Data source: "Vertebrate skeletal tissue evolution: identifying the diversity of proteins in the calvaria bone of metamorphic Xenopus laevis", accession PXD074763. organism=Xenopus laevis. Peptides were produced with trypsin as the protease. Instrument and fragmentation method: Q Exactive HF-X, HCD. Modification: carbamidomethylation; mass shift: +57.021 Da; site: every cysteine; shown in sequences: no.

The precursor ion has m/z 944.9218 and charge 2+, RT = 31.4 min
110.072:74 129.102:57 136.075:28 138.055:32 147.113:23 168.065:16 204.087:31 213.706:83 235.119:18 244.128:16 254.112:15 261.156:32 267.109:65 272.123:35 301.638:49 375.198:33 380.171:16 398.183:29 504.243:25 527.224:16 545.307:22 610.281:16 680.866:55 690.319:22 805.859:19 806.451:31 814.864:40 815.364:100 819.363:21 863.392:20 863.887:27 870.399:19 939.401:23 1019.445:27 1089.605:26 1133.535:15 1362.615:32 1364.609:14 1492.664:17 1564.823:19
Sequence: YPHETELAEEWENNK (prob. 99%)
PTMs: none; Elemental formula: C83H117N21O30; Monoisotopic mass: 1887.8275 Da; Mass error: +0.8 ppm; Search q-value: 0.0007; Neutral mass: 1887.829 Da
Fragment matches:
mz,ion
147.113,y1
261.156,y2
375.198,y3
504.243,y4
690.319,y5
819.363,y6
1019.445,y8
1362.615,y11
814.864,y13 2+
863.392,y14 2+
398.183,b3
527.224,b4
870.399,b7
129.102,y1-H2O
244.128,y2-NH3
805.859,y13-H2O 2+
380.171,b3-H2O
110.072,H immonium
136.075,Y immonium
863.887,y14 2+ 13C